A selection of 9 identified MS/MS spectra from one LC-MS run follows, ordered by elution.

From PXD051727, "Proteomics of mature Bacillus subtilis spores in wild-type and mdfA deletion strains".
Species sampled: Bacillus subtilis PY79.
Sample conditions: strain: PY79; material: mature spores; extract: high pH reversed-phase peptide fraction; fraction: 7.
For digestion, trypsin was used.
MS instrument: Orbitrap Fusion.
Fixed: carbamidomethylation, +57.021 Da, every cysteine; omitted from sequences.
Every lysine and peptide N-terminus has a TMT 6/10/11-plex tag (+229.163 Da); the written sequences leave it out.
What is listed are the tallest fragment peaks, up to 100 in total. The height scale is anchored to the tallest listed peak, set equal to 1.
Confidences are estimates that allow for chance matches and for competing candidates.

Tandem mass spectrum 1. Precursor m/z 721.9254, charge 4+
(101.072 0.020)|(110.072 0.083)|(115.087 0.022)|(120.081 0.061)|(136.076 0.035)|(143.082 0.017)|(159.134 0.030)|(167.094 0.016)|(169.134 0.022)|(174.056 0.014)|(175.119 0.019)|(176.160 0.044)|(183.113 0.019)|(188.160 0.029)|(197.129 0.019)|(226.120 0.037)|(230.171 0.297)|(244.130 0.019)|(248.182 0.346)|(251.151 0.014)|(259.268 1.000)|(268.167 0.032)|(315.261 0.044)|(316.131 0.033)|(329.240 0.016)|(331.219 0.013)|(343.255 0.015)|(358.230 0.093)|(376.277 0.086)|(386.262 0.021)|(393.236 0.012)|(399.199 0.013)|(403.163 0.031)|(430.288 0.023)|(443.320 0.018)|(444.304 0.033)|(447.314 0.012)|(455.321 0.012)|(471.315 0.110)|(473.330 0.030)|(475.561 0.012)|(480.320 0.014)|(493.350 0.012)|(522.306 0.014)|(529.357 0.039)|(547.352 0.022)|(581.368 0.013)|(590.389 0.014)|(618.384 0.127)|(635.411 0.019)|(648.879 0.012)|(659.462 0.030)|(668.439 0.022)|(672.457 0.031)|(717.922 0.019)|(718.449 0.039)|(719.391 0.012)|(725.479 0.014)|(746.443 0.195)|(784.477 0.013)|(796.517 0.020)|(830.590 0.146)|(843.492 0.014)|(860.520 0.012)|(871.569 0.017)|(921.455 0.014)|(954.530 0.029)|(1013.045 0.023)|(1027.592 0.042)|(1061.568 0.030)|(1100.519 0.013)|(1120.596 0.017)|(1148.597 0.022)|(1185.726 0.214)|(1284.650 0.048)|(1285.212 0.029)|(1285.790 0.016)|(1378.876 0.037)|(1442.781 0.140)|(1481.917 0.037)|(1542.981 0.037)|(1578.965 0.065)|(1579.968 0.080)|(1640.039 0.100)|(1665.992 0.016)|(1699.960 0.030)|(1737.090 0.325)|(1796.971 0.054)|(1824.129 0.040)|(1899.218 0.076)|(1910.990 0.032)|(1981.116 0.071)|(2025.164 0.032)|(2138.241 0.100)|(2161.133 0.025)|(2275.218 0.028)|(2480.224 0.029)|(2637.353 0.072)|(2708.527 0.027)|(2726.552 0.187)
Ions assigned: y1 +K (376.277), y3 +PK (830.590), y4^2+ +E (480.320), y6 +PE (1185.726), y7 +K (1542.981), y8 +P (1640.039), y8^3+ (547.352), y9 +P (1737.090), y10 +S (1824.129), b1 +Q (358.230), b2 +L (471.315), b3 +F (618.384), b4 +Q (746.443), b5 +P (843.492), b6 +W(+31.99) (1061.568), b7 +S (1148.597), b10 +PPK (1699.960), y11-17 (2025.164), b12-18^2+ (954.530), a2 (443.320), a3 (590.389), a4 (718.449), a7 (1120.596), int PW(+31.99)S (403.163), imm Q (101.072), imm F (120.081), tag ion (230.171)
Peptide matches:
  QLFQPW(+31.99)SPPKPEEPKK [fairly high]
Order not shown by the fragments: P11-E12, P14-K15

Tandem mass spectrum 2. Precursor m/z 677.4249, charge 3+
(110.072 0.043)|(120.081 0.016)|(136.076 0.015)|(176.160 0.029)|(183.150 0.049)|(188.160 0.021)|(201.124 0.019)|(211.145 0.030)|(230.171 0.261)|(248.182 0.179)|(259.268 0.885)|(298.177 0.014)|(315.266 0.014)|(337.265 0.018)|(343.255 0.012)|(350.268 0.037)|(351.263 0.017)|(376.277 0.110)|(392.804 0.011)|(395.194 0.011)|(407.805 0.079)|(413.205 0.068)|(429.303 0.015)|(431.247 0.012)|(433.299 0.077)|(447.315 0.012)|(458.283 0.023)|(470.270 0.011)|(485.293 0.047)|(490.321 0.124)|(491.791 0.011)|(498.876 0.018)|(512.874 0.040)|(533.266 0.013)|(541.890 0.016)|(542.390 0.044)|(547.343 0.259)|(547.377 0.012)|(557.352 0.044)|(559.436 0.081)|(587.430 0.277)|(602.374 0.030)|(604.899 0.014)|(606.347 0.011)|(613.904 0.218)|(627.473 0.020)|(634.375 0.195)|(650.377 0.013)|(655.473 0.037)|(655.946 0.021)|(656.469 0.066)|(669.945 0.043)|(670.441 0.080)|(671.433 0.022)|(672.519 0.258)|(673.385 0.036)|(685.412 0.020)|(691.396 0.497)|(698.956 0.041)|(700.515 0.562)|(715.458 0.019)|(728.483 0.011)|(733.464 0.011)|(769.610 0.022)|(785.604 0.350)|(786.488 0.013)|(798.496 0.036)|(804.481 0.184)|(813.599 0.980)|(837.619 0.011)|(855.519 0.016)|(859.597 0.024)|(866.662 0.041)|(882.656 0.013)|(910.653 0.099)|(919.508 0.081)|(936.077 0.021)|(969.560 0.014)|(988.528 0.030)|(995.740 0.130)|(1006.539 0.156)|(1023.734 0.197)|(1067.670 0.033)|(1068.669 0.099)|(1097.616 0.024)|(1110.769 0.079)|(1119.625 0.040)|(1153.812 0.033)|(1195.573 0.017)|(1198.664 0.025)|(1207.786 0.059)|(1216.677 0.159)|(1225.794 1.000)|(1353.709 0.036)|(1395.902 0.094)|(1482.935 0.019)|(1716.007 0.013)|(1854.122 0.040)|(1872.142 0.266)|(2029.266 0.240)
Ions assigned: y1 +K (376.277), y2 +G (433.299), y3 +G (490.321), y4 +G (547.343), y5 +S (634.375), y6 +G (691.396), y7 +L (804.481), y8 +D (919.508), y9 +S (1006.539), y10 +L (1119.625), y11 +P (1216.677), b1 +K (587.430), b2 +L (700.515), b3 +L (813.599), b4 +P (910.653), b5 +L (1023.734), b6 +S (1110.769), b7 +D (1225.794), b8^2+ +L (669.945), b9 +G (1395.902), b10 +S (1482.935), y6-18 (673.385), y9-18 (988.528), y11-18 (1198.664), b4-17^2+ (447.315), b6-17^2+ (547.377), b7-18 (1207.786), b10-17^2+ (733.464), a1 (559.436), a2 (672.519), a3 (785.604), a4 (882.656), a5 (995.740), p (2029.266), int LP-28 (183.150), int LS (201.124), int LP (211.145), int PLS (298.177), int PLSD (413.205), tag ion (230.171), b8^2+ isotope (670.441)
Peptide matches:
  KLLPLSDLGSGGGK selected as M+1 [high]
Order not shown by the fragments: none

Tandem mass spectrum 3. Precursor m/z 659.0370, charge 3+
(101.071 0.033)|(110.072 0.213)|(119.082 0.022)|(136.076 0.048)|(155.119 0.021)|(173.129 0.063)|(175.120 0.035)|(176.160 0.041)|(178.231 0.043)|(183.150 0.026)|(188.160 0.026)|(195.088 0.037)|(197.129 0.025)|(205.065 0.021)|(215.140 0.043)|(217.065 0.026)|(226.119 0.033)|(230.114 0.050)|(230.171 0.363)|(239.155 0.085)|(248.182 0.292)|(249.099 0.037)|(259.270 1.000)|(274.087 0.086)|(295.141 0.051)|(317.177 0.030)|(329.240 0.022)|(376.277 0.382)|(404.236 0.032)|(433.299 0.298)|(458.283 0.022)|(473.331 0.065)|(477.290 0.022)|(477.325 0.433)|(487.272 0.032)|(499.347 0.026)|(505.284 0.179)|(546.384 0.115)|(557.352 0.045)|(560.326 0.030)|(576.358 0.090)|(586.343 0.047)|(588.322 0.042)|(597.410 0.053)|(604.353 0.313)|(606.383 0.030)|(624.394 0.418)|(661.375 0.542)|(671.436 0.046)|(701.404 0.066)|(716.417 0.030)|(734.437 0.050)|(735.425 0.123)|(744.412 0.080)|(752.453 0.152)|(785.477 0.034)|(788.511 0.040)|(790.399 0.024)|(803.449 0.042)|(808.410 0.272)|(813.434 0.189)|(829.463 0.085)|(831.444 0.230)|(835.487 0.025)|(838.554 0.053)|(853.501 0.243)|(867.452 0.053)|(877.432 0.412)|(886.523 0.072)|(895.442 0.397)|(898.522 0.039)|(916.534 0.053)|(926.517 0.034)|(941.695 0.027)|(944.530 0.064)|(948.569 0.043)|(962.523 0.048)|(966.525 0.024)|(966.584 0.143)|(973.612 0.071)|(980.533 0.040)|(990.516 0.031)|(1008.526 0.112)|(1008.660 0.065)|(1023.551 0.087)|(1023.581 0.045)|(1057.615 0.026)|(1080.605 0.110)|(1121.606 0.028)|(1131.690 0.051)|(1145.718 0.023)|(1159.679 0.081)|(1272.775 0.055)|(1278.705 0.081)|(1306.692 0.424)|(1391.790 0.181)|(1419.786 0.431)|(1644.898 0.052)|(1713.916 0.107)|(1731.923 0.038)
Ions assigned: y1 +K (376.277), y2 +T (477.325), y3 +F (624.394), y4 +Q (752.453), y5 +T (853.501), y6 +L (966.584), y11^2+ (735.425), y13^2+ +ST (829.463), b2 +SS (404.236), b3 +T (505.284), b4 +V (604.353), b5 +G (661.375), b6 +M(+15.99) (808.410), b7 +S (895.442), b8 +I (1008.526), b9 +L (1121.606), y3-18 (606.383), y4-18 (734.437), y5-18 (835.487), y6-18 (948.569), b3-18 (487.272), b4-18 (586.343), b6-64 (744.412), b6-18 (790.399), b7-64 (831.444), b7-18 (877.432), b8-64 (944.530), b8-18 (990.516), b9-64 (1057.615), a3 (477.290), a4 (576.358), a7 (867.452), a8 (980.533), int LT-18 (197.129), int GM(+15.99) (205.065), int LT (215.140), int TQ (230.114), imm Q (101.071), tag ion (230.171)
Peptide matches:
  SSTVGM(+15.99)SILTQFTK selected as M+1 [high]
Order not shown by the fragments: none

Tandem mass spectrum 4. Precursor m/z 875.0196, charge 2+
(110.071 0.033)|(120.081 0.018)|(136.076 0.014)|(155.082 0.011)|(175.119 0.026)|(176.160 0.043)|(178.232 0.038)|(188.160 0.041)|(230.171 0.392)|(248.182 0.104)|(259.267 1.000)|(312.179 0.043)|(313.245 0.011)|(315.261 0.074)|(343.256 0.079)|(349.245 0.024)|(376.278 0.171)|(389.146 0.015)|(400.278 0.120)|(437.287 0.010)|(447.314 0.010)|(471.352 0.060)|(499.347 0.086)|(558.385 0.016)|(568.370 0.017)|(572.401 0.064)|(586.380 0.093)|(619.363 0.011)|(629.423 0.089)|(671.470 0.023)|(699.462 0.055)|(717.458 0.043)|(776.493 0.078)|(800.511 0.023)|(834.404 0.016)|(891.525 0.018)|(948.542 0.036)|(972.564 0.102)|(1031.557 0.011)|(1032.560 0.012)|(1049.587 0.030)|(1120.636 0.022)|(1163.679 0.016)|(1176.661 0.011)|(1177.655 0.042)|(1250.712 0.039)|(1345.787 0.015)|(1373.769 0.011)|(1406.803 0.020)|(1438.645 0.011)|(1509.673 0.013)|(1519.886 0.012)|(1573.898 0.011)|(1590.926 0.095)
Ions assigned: y1 +K (376.278), y3 +PV (572.401), y4 +G (629.423), y5 +F (776.493), y6 +D (891.525), y7 +G (948.542), y8 +T (1049.587), b1 +L (343.256), b2 +G (400.278), b3 +V (499.347), b4 +S (586.380), b5 +L (699.462), b6 +T (800.511), b8 +GD (972.564), b10 +FG (1176.661), y8-17 (1032.560), b4-18 (568.370), a1 (315.261), a3 (471.352), a4 (558.385), a5 (671.470), imm F (120.081), tag ion (230.171), b10 isotope (1177.655)
Peptide matches:
  LGVSLTGDFGPVK selected as M+1 [high]
Order not shown by the fragments: P11-V12

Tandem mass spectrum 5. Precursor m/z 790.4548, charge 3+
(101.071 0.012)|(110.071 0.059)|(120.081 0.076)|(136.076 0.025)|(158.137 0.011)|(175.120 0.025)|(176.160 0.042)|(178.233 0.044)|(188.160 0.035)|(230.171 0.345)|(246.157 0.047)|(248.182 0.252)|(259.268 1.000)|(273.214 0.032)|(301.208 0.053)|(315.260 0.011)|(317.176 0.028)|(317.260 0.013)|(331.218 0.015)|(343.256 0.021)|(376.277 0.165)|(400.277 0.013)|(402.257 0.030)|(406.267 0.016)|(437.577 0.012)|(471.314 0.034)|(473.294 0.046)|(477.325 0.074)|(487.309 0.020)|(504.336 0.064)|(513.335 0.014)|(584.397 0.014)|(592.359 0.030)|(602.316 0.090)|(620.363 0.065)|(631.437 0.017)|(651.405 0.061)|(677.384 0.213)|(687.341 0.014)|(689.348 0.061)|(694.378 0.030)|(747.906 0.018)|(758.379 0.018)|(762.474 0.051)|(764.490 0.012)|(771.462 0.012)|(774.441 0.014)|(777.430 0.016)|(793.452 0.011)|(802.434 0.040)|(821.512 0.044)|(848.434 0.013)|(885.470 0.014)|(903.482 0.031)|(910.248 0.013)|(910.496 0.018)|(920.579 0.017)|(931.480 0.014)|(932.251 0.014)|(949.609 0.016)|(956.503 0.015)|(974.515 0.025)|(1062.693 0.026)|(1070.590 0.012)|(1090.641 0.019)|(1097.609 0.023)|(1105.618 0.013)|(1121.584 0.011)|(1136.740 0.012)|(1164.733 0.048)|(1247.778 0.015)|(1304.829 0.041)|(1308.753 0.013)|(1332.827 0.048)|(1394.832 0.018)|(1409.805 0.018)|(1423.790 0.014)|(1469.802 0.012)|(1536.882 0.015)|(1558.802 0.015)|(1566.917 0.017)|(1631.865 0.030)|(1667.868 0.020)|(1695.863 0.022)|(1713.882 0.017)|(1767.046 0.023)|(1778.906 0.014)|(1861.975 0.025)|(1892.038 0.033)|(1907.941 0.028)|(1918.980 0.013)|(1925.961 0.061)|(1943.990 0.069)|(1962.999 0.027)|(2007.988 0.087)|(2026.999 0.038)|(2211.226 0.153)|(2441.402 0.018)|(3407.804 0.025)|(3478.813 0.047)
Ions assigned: y1 +K (376.277), y2 +T (477.325), y3 +D (592.359), y4 +K (949.609), y5 +L (1062.693), y7 +GQ (1247.778), y8 +F (1394.832), y10 +TA (1566.917), y12 +SI (1767.046), b1 +A (301.208), b3 +WD (602.316), b4 +S (689.348), b5 +I (802.434), b6 +T (903.482), b7 +A (974.515), b8 +F (1121.584), b13 (1892.038), b6-18 (885.470), b7-18 (956.503), a1 (273.214), a5 (774.441), imm Q (101.071), imm F (120.081), tag ion (230.171)
Peptide matches:
  AWDSITAFGQLKDTK selected as M+1 [high]
Order not shown by the fragments: W2-D3, G9-Q10

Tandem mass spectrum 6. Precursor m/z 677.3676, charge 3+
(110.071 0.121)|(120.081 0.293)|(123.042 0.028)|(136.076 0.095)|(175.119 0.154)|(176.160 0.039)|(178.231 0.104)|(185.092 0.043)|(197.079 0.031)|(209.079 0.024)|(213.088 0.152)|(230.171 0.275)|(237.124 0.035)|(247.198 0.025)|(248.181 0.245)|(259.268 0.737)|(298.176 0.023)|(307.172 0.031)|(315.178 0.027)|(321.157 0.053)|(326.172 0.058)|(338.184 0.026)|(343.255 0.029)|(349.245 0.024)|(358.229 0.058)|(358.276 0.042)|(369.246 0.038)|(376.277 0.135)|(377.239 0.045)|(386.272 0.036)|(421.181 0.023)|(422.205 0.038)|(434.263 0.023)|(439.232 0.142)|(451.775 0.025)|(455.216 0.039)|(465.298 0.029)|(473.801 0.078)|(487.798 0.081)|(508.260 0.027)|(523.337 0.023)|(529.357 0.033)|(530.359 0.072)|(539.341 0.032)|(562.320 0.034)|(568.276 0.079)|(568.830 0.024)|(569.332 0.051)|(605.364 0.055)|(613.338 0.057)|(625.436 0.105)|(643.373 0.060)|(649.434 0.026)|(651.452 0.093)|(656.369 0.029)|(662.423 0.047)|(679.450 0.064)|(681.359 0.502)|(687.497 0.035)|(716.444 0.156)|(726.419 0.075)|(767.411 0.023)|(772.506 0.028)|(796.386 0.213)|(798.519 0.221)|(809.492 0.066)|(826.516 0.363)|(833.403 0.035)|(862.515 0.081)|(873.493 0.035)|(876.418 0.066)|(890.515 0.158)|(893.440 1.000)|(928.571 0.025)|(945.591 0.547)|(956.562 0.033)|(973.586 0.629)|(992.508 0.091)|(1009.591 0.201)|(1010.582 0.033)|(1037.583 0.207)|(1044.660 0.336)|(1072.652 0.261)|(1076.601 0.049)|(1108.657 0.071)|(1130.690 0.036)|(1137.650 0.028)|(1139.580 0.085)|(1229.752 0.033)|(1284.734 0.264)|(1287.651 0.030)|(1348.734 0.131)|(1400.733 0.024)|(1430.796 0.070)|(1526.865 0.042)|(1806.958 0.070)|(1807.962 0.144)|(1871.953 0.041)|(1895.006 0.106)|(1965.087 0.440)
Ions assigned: y1 +R (175.119), y2 +Y (338.184), y3 +T (439.232), y4 +E (568.276), y5 +I (681.359), y6 +D (796.386), y7 +P (893.440), y8 +V (992.508), y9 +F (1139.580), b1 +R (386.272), b5 (890.515), b6 +F (1037.583), b7^2+ +V (568.830), b9 +PD (1348.734), y2-17 (321.157), y3-17 (422.205), y7-17 (876.418), b3-17 (613.338), b3-17^2+ (307.172), b4-64 (679.450), b4-17 (726.419), b5-64 (826.516), b5-17 (873.493), b6-64 (973.586), b7-64 (1072.652), b9-64 (1284.734), b11-64 (1526.865), a1 (358.276), a5 (862.515), a6 (1009.591), int PDI (326.172), int PDIE (455.216), imm F (120.081), imm Y (136.076), tag ion (230.171), b7^2+ isotope (569.332)
Peptide matches:
  RPM(+15.99)LFFVPDIETYR selected as M+1 [fairly high]
Order not shown by the fragments: P2-F5

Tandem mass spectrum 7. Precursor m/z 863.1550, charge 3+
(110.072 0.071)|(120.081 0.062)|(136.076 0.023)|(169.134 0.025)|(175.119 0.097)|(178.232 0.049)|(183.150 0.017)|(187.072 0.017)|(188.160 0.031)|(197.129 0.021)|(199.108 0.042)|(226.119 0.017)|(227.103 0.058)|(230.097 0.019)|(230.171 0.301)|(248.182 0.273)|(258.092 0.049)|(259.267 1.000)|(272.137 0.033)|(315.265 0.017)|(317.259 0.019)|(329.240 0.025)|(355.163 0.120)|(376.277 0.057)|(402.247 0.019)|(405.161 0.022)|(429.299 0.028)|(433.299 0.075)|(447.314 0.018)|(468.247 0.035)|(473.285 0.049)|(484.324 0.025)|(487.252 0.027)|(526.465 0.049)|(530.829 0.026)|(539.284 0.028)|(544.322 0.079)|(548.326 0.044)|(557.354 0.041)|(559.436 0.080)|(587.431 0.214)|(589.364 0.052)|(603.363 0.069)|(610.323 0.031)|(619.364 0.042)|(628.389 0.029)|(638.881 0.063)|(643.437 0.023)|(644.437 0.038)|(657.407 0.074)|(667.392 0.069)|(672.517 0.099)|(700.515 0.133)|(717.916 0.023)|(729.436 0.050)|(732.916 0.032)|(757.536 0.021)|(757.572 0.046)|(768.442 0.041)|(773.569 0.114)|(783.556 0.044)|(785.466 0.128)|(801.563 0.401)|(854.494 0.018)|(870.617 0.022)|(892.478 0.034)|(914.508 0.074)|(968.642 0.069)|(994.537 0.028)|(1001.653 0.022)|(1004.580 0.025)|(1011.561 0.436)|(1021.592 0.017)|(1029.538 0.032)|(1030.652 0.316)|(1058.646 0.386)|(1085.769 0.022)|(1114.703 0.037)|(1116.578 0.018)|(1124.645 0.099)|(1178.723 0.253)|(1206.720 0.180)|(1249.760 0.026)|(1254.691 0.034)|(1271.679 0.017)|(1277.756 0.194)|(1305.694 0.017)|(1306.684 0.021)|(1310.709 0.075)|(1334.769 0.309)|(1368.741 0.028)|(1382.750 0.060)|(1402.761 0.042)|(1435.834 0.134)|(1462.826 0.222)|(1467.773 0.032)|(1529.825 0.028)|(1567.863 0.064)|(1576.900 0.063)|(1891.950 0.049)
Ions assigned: y1 +R (175.119), y3 +LN (402.247), y4 +A (473.285), y5 +A (544.322), y6 +L (657.407), y7 +Q (785.466), y8 +E (914.508), y9 +P (1011.561), y10 +L (1124.645), y12 +GE (1310.709), b1 +K (587.431), b2 +I (700.515), b3 +T (801.563), b5 +PC (1058.646), b6^2+ +F (603.363), b7^2+ +A (638.881), b8^2+ +G (667.392), b9 +E (1462.826), y2-17 (272.137), y7-17 (768.442), y9-17 (994.537), b3-18 (783.556), a1 (559.436), a2 (672.517), a3 (773.569), a5 (1030.652), int PEQ (355.163), int PCF (405.161), int LPEQ (468.247), int PEQLA (539.284), int PEQLAA (610.323), imm F (120.081), tag ion (230.171)
Peptide matches:
  KITPCFAGELPEQLAALNR selected as M+1 [high]
Order not shown by the fragments: P4-C5, L17-N18

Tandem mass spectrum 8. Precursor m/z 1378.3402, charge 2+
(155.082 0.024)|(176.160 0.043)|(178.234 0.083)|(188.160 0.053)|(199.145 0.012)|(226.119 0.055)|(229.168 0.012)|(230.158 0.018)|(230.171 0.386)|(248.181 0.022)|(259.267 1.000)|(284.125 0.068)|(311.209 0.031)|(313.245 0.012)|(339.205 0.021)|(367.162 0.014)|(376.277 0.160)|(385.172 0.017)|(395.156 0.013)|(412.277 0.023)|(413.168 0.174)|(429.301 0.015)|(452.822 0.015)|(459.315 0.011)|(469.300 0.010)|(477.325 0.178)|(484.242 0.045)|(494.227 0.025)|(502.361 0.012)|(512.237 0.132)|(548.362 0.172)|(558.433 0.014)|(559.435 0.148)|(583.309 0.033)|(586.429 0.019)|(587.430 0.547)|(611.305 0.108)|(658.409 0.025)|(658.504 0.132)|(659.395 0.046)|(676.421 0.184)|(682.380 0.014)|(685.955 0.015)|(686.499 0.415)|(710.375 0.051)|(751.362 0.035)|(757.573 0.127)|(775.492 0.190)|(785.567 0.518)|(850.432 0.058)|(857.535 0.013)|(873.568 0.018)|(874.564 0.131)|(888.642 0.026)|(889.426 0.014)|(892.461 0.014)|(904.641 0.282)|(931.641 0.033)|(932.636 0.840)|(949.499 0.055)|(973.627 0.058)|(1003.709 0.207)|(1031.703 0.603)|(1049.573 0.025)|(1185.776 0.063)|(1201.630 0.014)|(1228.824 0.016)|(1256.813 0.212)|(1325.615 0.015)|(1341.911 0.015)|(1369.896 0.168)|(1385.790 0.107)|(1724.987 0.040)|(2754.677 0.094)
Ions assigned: y1 +K (376.277), y2 +T (477.325), y3 +A (548.362), y4 +Q (676.421), y5 +V (775.492), y6 +V (874.564), y7 +V (973.627), y11 (1385.790), b1 +K (587.430), b2 +V (686.499), b3 +V (785.567), b4 +F (932.636), b5 +V (1031.703), b7 +PG (1185.776), b8 +A (1256.813), b9 +L (1369.896), y2-18 (459.315), y4-18 (658.409), y4-17 (659.395), y6-17 (857.535), a1 (559.435), a2 (658.504), a3 (757.573), a4 (904.641), a5 (1003.709), a8 (1228.824), a9 (1341.911), p (2754.677), int PG (155.082), int VV (199.145), int PGA (226.119), int PGE (284.125), int PGAL (339.205), int PGEE (413.168), int PGEEV (512.237), int PGEEVV (611.305), tag ion (230.171)
Peptide matches:
  KVVFVPGALPGEEVVVQATK selected as M+1 [high]
Order not shown by the fragments: P6-G7, P10-E13

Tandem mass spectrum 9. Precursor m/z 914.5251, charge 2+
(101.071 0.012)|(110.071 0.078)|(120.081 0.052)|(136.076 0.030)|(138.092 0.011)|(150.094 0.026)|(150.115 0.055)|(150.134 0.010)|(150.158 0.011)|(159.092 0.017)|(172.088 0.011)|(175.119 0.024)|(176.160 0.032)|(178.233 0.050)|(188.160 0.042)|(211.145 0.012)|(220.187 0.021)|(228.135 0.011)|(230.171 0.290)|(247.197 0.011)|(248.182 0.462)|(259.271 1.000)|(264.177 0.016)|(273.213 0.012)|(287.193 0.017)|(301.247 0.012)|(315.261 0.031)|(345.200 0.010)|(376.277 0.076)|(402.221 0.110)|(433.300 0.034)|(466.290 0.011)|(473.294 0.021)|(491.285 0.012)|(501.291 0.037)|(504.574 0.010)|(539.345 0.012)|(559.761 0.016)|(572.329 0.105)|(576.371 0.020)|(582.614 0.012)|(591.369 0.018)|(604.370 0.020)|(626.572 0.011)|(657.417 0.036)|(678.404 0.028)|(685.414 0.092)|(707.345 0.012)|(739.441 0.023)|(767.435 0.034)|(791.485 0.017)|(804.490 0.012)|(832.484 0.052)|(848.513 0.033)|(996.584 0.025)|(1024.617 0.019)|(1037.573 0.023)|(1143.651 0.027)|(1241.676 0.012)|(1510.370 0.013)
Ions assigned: y1 +K (376.277), y2 +G (433.300), y4 +GT (591.369), y5 +S (678.404), y6 +L (791.485), y7 +G (848.513), b1 +G (287.193), b2 +D (402.221), b3 +V (501.291), b4 +A (572.329), b5 +L (685.414), b6 +F (832.484), a3 (473.294), a5 (657.417), a6 (804.490), imm F (120.081), tag ion (230.171)
Peptide matches:
  GDVALFFGLSGTGK selected as M+1 [high]
Order not shown by the fragments: G11-T12